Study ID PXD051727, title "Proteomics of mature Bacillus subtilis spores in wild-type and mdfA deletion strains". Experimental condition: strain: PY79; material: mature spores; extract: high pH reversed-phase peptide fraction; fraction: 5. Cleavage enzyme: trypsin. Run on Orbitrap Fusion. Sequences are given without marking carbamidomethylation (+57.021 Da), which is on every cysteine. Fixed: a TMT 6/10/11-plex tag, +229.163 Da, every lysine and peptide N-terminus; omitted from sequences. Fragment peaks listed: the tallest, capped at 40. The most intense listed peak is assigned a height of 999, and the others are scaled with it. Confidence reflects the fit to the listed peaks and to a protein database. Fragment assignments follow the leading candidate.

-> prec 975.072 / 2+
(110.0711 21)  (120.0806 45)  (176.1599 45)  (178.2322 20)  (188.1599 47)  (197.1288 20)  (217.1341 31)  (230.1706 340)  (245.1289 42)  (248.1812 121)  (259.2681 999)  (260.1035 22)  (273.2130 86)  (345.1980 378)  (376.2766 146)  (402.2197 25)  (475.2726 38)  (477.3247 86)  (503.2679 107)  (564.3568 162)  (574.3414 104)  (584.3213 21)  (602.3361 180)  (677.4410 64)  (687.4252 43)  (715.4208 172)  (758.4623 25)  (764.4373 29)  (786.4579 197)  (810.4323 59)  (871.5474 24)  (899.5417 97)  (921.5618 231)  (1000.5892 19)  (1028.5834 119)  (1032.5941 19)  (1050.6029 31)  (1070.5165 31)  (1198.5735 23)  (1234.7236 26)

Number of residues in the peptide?
14 amino acid residues.

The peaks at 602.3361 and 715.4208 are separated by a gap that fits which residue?
Gap: 113.0847 | Match: leucine or isoleucine (L/I) | Residue mass: 113.0841

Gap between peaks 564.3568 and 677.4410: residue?
Difference 113.0842, in line with leucine or isoleucine (L/I) (residue mass 113.0841).

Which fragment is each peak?
y1 +K (376.2766), y2 +T (477.3247), y3 +S (564.3568), y4 +I (677.4410), y6 +PF (921.5618), y7 +E (1050.6029), y9 +AL (1234.7236), b1 +N(+0.98) (345.1980), b2 +G (402.2197), b3 +T (503.2679), b4 +V (602.3361), b5 +I (715.4208), b6 +A (786.4579), b7 +L (899.5417), b8 +E (1028.5834), y7-H2O (1032.5941), b4-H2O (584.3213), a3 (475.2726), a4 (574.3414), a5 (687.4252), a6 (758.4623), a7 (871.5474), a8 (1000.5892), int PF-CO (217.1341), int PF (245.1289), immonium F (120.0806), whole tag (230.1706)

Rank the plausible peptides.
N(+0.98)GTVIALEPFISTK, 99%